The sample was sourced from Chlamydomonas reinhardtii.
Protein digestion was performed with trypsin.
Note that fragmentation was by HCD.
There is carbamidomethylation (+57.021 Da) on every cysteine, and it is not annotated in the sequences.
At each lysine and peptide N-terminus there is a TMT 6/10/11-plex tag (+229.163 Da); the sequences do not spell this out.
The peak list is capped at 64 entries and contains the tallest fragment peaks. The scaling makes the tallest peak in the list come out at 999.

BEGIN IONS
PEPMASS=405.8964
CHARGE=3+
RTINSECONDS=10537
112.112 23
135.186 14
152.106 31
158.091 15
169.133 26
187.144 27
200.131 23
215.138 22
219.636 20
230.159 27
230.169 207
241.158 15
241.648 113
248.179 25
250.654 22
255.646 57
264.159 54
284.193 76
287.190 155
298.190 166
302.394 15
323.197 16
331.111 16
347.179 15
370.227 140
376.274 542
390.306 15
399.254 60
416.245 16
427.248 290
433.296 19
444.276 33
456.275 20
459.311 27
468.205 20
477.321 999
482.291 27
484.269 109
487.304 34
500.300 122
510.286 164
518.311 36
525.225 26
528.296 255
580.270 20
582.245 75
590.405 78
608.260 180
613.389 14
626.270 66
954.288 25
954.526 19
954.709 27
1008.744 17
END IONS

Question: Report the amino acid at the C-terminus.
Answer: That is lysine (K).

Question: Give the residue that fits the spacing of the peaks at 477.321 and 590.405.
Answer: The two peaks differ by 113.084; this matches leucine or isoleucine (L/I), residue mass 113.084.

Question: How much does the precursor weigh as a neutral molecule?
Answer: That works out to 1214.667 Da: (m/z − 1.00728) × 3.

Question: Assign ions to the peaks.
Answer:
376.274,y1 +K
477.321,y2 +T
590.405,y3 +I
287.190,b1 +G
468.205,b2 +T[Phospho]
525.225,b3 +G
626.270,b4 +T
459.311,y2-H2O
230.159,y2-H2O^2
370.227,b2-H3PO4
427.248,b3-H3PO4
528.296,b4-H3PO4
608.260,b4-H2O
187.144,internal TI-CO
215.138,internal TI
230.169,whole tag

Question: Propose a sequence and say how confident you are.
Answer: GT[Phospho]GTITK
Match confidence: confident, 99%

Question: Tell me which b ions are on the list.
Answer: b1, b2, b3 and b4.

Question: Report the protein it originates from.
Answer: Uncharacterized protein (CHLRE_03g200950v5, A8IXN7), residues 98 to 104.